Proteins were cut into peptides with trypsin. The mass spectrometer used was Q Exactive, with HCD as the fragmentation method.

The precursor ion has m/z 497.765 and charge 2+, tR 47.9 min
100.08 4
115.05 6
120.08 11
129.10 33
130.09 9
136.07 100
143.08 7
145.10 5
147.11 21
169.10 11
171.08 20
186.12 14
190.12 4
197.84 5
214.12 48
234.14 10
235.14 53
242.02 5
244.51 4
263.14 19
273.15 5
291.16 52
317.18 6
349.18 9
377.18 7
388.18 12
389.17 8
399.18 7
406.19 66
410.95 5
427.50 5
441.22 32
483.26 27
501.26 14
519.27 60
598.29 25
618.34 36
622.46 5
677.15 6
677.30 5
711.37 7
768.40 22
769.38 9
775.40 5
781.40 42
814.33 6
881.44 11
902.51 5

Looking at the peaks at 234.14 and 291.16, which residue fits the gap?
A gap of 57.02 fits glycine (G), residue mass 57.02.

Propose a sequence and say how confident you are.
GGVYVLN(deam)GSK (confidence 0.99)

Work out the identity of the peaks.
115.05 -> b2, 129.10 -> y1-H2O, 130.09 -> y1-NH3, 136.07 -> Y immonium, 147.11 -> y1, 186.12 -> a3, 214.12 -> b3, 234.14 -> y2, 235.14 -> int VY-CO, 263.14 -> int VY, 273.15 -> y3-H2O, 291.16 -> y3, 349.18 -> a4, 377.18 -> b4, 388.18 -> y4-H2O, 389.17 -> y4-NH3, 406.19 -> y4, 501.26 -> y5-H2O, 519.27 -> y5, 618.34 -> y6, 781.40 -> y7

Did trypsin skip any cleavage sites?
Missed cleavages: none.